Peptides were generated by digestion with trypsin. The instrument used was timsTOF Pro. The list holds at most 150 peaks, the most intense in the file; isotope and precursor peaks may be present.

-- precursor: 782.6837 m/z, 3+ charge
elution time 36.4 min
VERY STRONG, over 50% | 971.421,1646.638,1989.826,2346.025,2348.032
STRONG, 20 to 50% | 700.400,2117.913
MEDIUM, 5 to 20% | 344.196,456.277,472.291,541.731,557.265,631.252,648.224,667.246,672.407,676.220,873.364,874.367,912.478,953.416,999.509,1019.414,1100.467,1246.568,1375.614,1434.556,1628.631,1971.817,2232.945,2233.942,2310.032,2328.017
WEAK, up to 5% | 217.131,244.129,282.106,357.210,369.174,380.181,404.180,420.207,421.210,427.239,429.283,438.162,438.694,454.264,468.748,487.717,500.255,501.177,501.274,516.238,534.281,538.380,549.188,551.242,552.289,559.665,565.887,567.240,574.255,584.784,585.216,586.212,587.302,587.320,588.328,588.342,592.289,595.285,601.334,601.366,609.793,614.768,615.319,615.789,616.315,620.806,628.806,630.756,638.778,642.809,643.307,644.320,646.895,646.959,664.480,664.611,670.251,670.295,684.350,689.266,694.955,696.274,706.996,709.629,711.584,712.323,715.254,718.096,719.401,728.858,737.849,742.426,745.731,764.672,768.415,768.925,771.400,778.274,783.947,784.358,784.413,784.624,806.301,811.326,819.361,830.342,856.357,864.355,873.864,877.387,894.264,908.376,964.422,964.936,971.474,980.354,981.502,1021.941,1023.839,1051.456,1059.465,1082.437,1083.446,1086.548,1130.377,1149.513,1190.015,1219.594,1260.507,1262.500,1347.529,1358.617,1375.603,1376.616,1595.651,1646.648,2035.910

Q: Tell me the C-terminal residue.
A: It is lysine (K).

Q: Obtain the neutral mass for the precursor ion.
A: 2345.029 Da, where the mass equals 3 times (m/z − 1.00728).

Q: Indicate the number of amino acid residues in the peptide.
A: Its length is 21 residues.

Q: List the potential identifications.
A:
- IDKPFVPDSSC(cam)EPGEMHDGTK (0.99)

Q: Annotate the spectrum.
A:
- 420.207: y4
- 557.265: y5
- 971.421: y9
- 1100.467: y10
- 1260.507: y11
- 630.756: y11^2
- 1347.529: y12
- 1434.556: y13
- 1646.638: y15
- 873.364: y16^2
- 1989.826: y18
- 2117.913: y19
- 1059.465: y19^2
- 2232.945: y20
- 357.210: b3
- 454.264: b4
- 601.334: b5
- 700.400: b6
- 912.478: b8
- 999.509: b9
- 500.255: b9^2
- 1086.548: b10
- 1246.568: b11
- 1375.614: b12
- 670.295: y6-H2O
- 856.357: y8-H2O
- 953.416: y9-H2O
- 1083.446: y10-NH3
- 541.731: y10-H2O^2
- 1628.631: y15-H2O
- 864.355: y16-H2O^2
- 1971.817: y18-H2O
- 981.502: b9-H2O
- 672.407: a6
- 2346.025: precursor
- 244.129: internal DK
- 344.196: internal PFV
- 472.291: internal KPFV
- 643.307: internal PFVPDS
- 667.246: internal PGEMHD
- 676.220: internal PDSSC(cam)E
- 873.864: y16^2 isotope
- 1376.616: b12 isotope
- 2233.942: y20 isotope

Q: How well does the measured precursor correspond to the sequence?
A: From the calculated m/z, 782.6841, an error of -0.5 ppm follows.